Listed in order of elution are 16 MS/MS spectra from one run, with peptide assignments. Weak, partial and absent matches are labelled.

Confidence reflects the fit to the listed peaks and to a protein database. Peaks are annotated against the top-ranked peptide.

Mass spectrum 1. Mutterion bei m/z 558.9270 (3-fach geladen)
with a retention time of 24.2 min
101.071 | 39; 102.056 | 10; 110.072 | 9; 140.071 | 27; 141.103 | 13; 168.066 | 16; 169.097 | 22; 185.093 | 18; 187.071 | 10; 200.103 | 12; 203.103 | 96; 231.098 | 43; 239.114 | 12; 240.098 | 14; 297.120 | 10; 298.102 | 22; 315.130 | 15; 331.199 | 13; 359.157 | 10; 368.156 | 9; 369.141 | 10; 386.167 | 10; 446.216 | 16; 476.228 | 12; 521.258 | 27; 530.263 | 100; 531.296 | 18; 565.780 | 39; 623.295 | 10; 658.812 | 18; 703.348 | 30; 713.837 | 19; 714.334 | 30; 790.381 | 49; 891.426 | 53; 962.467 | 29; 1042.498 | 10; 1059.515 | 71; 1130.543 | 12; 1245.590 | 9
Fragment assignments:
ion	m/z
y(4)	531.296
y(6) +GD	703.348
y(7) +S	790.381
y(8) +T	891.426
y(8)++	446.216
y(9) +A	962.467
y(10) +P	1059.515
y(10)++	530.263
y(11) +A	1130.543
y(11)++	565.780
y(12) +D	1245.590
y(12)++	623.295
y(13)++ +A	658.812
b(2) +TE	231.098
b(3) +Q	359.157
y(10)-NH3	1042.498
y(10)-H2O++	521.258
y(14)-H2O++	713.837
y(14)-NH3++	714.334
a(2)	203.103
internal AP-CO	141.103
internal AP	169.097
internal AD	187.071
internal QA	200.103
internal QAD	315.130
internal QADA	386.167
imm. Q	101.071
imm. E	102.056
Call: TEQADAPATSGDNNRK (confidence 99%)

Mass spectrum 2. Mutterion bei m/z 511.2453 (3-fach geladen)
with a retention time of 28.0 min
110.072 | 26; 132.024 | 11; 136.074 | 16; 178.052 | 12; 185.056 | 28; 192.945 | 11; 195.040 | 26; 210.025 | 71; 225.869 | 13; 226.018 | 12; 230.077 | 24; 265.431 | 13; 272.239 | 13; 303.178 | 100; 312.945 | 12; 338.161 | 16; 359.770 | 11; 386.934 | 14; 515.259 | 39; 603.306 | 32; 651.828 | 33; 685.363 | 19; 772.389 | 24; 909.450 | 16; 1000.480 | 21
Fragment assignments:
ion	m/z
y(2) +QR	303.178
y(4) +PD	515.259
y(6) +GL	685.363
y(7) +S	772.389
y(8) +H	909.450
y(11)++ +PAQ	603.306
y(12)++ +P	651.828
b(2) +DN	230.077
imm. H	110.072
Call: DNPPAQHSGLPDQR (confidence 99%)

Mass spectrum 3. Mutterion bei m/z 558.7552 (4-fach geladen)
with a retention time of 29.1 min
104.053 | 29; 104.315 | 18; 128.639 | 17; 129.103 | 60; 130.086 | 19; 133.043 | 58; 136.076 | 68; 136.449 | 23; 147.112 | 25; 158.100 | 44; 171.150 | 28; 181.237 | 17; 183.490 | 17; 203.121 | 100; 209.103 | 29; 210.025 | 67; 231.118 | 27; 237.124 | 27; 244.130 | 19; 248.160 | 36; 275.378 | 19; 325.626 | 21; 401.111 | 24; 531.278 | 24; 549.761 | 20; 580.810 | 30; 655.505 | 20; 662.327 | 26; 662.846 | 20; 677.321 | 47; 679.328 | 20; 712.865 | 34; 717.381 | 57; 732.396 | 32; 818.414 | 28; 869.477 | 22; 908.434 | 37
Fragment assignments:
ion	m/z
y(1) +K	147.112
y(2) +T	248.160
y(6)	717.381
y(7) +T	818.414
y(9)++ +DK	531.278
y(10)++ +V	580.810
y(12)++ +TY	712.865
b(2) +MV	231.118
y(1)-H2O	129.103
y(1)-NH3	130.086
a(2)	203.121
imm. M	104.053
imm. C(cam)	133.043
imm. Y	136.076
Call: MVQEC(+57.02)C(+57.02)TYVDKTPDKETK (confidence 90%)

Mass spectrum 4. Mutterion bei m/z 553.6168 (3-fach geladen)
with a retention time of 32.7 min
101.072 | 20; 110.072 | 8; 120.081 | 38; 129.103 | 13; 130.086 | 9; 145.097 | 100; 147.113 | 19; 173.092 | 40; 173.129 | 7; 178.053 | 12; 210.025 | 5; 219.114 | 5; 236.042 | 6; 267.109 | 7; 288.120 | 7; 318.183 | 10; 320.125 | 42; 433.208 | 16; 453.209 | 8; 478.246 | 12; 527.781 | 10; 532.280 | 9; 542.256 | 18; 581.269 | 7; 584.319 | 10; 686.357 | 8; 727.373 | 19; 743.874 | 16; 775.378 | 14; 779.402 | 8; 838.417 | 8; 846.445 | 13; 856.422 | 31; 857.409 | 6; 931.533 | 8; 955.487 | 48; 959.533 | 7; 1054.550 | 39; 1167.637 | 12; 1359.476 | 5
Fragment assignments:
ion	m/z
y(1) +K	147.113
y(4) +HEE	542.256
y(6) +GK	727.373
y(7) +E	856.422
y(8) +V	955.487
y(8)++	478.246
y(9) +V	1054.550
y(9)++	527.781
y(10) +I	1167.637
y(10)++	584.319
y(12)++ +GF	686.357
y(13)++ +D	743.874
y(14)++ +A	779.402
b(2) +TA	173.092
b(3) +D	288.120
y(1)-H2O	129.103
y(1)-NH3	130.086
y(7)-H2O	838.417
a(2)	145.097
internal HE	267.109
internal GFI	318.183
internal DGF	320.125
internal DGFI	433.208
imm. H	110.072
imm. F	120.081
Call: TADGFIVVEGKHEEK (confidence 99%)

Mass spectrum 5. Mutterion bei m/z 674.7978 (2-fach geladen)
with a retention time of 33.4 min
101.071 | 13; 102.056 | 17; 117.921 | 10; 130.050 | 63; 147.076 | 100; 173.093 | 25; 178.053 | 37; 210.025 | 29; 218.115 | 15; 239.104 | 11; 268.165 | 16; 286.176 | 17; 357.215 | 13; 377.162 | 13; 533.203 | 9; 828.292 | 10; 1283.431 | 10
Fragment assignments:
ion	m/z
y(1) +Q	147.076
y(2) +A	218.115
b(2) +TA	173.093
b(3) +L	286.176
b(4) +A	357.215
y(1)-NH3	130.050
b(3)-H2O	268.165
imm. Q	101.071
imm. E	102.056
Call: TALAEGDGTEEGAQ (confidence 90%)

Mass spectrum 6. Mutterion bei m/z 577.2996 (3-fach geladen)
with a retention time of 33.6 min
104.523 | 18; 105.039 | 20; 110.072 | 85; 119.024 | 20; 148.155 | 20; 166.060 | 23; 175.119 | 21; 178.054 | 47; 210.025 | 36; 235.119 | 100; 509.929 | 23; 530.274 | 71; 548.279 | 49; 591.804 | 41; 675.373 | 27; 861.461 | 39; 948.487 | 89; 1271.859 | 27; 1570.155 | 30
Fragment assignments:
ion	m/z
y(1) +R	175.119
y(5)	675.373
y(7) +SV	861.461
y(8) +S	948.487
y(10)++ +PH	591.804
b(2) +HP	235.119
b(5) +VVD	548.279
b(5)-H2O	530.274
imm. H	110.072
Call: HPVVDPHSSVVQC(+57.02)IR (confidence 90%)

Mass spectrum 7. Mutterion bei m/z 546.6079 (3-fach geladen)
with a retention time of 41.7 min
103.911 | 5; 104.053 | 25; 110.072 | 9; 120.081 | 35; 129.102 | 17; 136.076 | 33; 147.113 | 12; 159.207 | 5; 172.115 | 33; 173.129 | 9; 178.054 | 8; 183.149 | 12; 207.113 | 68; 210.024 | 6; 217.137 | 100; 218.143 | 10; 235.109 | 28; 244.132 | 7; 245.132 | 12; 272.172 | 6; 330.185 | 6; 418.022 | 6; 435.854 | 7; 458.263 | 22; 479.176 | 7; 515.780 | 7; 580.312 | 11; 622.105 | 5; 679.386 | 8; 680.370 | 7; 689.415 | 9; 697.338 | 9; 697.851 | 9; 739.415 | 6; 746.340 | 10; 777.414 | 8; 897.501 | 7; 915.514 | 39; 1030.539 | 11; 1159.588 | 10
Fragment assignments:
ion	m/z
y(1) +K	147.113
y(6)	689.415
y(8) +PE	915.514
y(8)++	458.263
y(9) +D	1030.539
y(9)++	515.780
y(10) +E	1159.588
y(12)++ +SF	697.338
b(2) +MI	245.132
y(1)-H2O	129.102
y(8)-H2O	897.501
a(2)	217.137
internal SF-CO	207.113
internal SF	235.109
internal SFED	479.176
imm. M	104.053
imm. F	120.081
Call: MISFEDPETIKEAK (confidence 90%)

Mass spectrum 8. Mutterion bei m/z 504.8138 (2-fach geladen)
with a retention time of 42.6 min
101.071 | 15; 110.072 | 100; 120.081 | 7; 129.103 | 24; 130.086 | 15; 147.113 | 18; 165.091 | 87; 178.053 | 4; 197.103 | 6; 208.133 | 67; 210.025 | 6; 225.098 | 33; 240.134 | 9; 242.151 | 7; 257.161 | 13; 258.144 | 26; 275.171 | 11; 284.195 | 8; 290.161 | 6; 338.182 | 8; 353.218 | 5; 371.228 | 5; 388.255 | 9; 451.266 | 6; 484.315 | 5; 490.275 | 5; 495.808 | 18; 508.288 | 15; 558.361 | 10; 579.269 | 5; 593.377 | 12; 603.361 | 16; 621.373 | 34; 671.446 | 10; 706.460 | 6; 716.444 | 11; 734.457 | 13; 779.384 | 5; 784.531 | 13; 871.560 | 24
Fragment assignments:
ion	m/z
y(1) +K	147.113
y(2) +Q	275.171
y(3) +L	388.255
y(5) +GL	558.361
y(6) +L	671.446
y(7) +L	784.531
y(8) +S	871.560
b(2) +HS	225.098
b(3) +L	338.182
b(4) +L	451.266
b(5) +G	508.288
b(6) +L	621.373
b(7) +L	734.457
y(1)-H2O	129.103
y(1)-NH3	130.086
y(2)-H2O	257.161
y(2)-NH3	258.144
y(3)-NH3	371.228
y(4)-NH3	484.315
b(5)-H2O	490.275
b(6)-H2O	603.361
b(7)-H2O	716.444
a(2)	197.103
a(6)	593.377
a(7)	706.460
prec-H2O++	495.808
internal LQ	242.151
internal LLG	284.195
imm. Q	101.071
imm. H	110.072
Call: HSLLGLLQK (confidence 99%)

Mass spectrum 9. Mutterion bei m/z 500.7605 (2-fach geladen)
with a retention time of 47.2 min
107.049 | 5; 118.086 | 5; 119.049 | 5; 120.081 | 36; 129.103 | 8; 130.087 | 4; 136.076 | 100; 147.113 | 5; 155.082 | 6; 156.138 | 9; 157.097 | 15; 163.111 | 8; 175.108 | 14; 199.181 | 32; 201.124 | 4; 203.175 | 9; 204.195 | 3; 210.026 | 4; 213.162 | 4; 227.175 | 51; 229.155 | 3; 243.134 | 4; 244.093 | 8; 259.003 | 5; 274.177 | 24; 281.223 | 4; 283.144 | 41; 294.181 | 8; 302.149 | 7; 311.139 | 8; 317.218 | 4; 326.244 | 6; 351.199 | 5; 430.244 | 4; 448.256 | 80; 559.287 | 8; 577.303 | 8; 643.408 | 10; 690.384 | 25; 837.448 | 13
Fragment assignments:
ion	m/z
y(1) +K	147.113
y(2) +F	294.181
y(3) +G	351.199
y(4) +P	448.256
y(5) +E	577.303
y(6) +L	690.384
y(7) +F	837.448
b(2) +YF	311.139
y(1)-H2O	129.103
y(1)-NH3	130.087
y(4)-H2O	430.244
y(5)-H2O	559.287
a(2)	283.144
internal PG	155.082
internal LE	243.134
internal PGF	302.149
imm. F	120.081
imm. Y	136.076
Call: YFLEPGFK (confidence 99%)

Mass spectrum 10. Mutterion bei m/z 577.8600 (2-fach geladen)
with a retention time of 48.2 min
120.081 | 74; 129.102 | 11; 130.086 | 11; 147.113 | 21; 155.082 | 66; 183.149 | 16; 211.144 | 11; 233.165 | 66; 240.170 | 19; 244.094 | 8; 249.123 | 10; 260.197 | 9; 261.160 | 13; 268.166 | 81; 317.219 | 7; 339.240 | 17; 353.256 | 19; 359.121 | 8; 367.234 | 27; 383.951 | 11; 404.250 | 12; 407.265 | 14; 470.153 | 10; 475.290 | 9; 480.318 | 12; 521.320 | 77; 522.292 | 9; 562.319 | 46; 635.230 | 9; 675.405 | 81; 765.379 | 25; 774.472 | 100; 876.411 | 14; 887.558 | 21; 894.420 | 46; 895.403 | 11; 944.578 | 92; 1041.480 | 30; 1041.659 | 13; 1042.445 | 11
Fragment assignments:
ion	m/z
y(1) +K	147.113
y(2) +I	260.197
y(3) +G	317.219
y(4) +S	404.250
y(5) +A	475.290
y(6) +S	562.319
y(7) +I	675.405
y(8) +V	774.472
y(9) +I	887.558
y(10) +G	944.578
y(11)++ +P	521.320
b(2) +IP	211.144
b(3) +G	268.166
b(5) +IV	480.318
y(1)-H2O	129.102
y(1)-NH3	130.086
a(2)	183.149
a(3)	240.170
internal PG	155.082
internal PGIV	367.234
Call: IPGIVISASGIK (confidence 99%)

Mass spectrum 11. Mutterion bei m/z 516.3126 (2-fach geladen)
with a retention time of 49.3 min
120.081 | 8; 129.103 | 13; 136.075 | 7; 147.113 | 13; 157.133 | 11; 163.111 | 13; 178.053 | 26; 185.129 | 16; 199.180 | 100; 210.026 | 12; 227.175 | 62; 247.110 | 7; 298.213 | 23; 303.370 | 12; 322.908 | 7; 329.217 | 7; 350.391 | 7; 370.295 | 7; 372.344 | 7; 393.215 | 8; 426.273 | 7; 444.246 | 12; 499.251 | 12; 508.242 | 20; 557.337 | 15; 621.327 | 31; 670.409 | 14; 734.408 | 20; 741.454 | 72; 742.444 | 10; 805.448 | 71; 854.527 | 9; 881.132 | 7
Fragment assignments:
ion	m/z
y(1) +K	147.113
y(3) +M(+15.99)V	393.215
y(4) +D	508.242
y(5) +I	621.327
y(6) +L	734.408
y(7) +A	805.448
b(2) +LL	227.175
b(3) +A	298.213
y(1)-H2O	129.103
y(3)-CH4SO	329.217
y(4)-CH4SO	444.246
y(6)-CH4SO	670.409
y(7)-CH4SO	741.454
a(2)	199.180
internal LA-CO	157.133
internal LA	185.129
internal M(+15.99)V	247.110
Call: LLALIDM(+15.99)VK (confidence 99%)

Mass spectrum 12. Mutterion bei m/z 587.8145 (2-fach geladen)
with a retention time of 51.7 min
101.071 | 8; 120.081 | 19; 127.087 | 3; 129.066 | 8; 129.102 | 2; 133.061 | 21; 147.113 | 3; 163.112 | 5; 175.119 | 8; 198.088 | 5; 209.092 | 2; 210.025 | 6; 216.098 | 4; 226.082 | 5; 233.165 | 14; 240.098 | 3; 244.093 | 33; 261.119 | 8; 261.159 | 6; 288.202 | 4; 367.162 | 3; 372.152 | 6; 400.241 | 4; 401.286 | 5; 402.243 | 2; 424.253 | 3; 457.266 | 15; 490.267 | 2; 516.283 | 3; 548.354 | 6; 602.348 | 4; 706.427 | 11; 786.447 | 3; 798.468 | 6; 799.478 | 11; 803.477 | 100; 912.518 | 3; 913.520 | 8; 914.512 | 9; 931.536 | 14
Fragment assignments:
ion	m/z
y(1) +R	175.119
y(2) +L	288.202
y(3) +L	401.286
y(4) +F	548.354
y(6) +GT	706.427
y(7) +P	803.477
y(7)++	402.243
y(8) +Q	931.536
b(2) +DQ	244.093
b(3) +Q	372.152
y(7)-NH3	786.447
y(8)-H2O	913.520
y(8)-NH3	914.512
y(8)-H2O++	457.266
b(2)-H2O	226.082
a(2)	216.098
internal FL-CO	233.165
internal FL	261.159
internal PGTFL	516.283
imm. Q	101.071
imm. F	120.081
Call: DQQPGTFLLR (confidence 99%)
Organism: Homo sapiens

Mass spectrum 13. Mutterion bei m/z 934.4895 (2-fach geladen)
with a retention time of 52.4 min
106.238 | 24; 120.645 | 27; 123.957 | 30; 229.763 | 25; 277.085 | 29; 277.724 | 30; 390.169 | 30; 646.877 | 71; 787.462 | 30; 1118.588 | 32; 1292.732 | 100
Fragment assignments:
ion	m/z
y(12)	1292.732
y(12)++	646.877
b(2) +M(+15.99)E	277.085
b(3) +L	390.169
Call: M(+15.99)ELGEPPLVHTAAAIFR (confidence 60%)

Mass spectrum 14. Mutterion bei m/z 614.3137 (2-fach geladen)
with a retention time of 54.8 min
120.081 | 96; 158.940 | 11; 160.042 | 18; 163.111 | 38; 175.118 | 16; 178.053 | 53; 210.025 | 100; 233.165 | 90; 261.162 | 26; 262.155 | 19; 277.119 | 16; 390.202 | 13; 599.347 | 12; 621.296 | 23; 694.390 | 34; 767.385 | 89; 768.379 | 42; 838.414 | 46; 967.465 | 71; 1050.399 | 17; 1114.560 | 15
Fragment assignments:
ion	m/z
y(1) +R	175.118
y(2) +S	262.155
y(6)	767.385
y(7) +A	838.414
y(8) +E	967.465
b(2) +LF	261.162
b(3) +E	390.202
a(2)	233.165
internal FE	277.119
imm. F	120.081
Call: LFEAPNFFSR (confidence 98%)

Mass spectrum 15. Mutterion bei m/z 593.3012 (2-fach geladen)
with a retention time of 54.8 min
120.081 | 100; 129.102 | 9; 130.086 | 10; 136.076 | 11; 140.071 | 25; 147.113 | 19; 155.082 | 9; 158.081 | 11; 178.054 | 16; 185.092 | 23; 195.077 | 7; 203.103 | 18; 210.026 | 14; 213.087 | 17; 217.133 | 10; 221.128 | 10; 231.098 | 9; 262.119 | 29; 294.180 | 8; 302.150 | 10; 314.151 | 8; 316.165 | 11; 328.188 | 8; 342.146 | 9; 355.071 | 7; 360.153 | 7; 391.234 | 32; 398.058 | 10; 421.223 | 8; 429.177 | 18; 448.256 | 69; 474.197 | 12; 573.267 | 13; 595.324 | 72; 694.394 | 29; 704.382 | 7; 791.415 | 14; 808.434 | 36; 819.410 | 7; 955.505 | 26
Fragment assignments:
ion	m/z
y(1) +K	147.113
y(2) +F	294.180
y(3) +P	391.234
y(4) +G	448.256
y(5) +F	595.324
y(6) +V	694.394
y(7) +N	808.434
y(8) +F	955.505
b(2) +ET	231.098
y(1)-H2O	129.102
y(1)-NH3	130.086
y(7)-NH3	791.415
b(2)-H2O	213.087
b(3)-H2O	360.153
b(4)-H2O	474.197
b(5)-H2O	573.267
a(2)	203.103
internal GP	155.082
internal FN	262.119
internal FGP	302.150
imm. F	120.081
Call: ETFNVFGPFK (confidence 99%)

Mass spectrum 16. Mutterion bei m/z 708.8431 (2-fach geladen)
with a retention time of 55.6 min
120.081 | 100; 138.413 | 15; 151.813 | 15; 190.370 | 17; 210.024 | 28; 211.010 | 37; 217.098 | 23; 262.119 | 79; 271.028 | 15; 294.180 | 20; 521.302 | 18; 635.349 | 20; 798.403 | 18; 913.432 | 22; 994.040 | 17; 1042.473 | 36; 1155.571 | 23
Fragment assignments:
ion	m/z
y(2) +FK	294.180
y(4) +NI	521.302
y(5) +N	635.349
y(6) +Y	798.403
y(7) +D	913.432
y(8) +E	1042.473
y(9) +I	1155.571
b(2) +FN	262.119
imm. F	120.081
Call: FNIEDYNNIFK (confidence 99%)

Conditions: Proteins were digested with trypsin. Instrument used: Q Exactive. Fragmentation used: HCD.